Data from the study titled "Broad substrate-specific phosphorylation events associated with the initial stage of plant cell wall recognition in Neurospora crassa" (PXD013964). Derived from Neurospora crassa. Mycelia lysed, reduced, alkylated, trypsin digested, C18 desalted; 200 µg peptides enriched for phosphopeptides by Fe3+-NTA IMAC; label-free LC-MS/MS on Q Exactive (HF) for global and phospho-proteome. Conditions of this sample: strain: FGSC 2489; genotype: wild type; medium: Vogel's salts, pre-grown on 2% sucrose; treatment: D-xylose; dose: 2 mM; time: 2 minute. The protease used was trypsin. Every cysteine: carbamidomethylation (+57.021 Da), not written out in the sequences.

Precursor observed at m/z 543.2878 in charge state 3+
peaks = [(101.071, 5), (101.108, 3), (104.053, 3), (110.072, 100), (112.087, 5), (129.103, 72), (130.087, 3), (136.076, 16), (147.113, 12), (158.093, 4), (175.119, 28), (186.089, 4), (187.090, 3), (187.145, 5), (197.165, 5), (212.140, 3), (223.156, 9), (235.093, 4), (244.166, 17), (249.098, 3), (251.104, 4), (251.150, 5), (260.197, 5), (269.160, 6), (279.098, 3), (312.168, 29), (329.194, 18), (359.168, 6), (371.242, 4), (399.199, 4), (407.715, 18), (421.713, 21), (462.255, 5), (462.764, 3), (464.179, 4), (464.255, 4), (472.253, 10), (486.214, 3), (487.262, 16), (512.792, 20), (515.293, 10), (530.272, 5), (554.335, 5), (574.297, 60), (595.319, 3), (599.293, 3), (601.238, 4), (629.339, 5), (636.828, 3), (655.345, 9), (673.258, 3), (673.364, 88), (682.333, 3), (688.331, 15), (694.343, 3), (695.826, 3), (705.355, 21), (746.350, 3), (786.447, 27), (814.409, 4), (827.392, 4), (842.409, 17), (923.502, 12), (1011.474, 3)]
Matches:
- KLDYGQHIVSGTPGR - 99%
Formula: C71H114N22O22 | Monoisotopic mass: 1626.8478 Da | Explained intensity: 66% | Bond coverage: 7 of 14 | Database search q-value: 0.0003 | From protein: ATP-dependent RNA helicase fal-1 (fal-1, Q9P735) | Residues: 140-154 | Order taken from the database: K1-Q6, G11-T12, P13-G14
Fragment matches:
imm H	110.07
y7	673.36
y6	574.30
y3-NH3	312.17
y1	175.12
y8	786.45
b6	705.36
b7^2	421.71
y3	329.19
b7	842.41
y5	487.26
imm Y	136.08
b6-NH3	688.33
y9	923.50
y7-H2O	655.35
internal-HI-CO	223.16
internal-HI	251.15
imm Q	101.07
imm R-NH3	112.09
y9^2	462.26
y1-NH3	158.09
internal-GQ	186.09
internal-DY-CO	251.10
internal-DYGQ	464.18
a1	101.11
internal-DY	279.10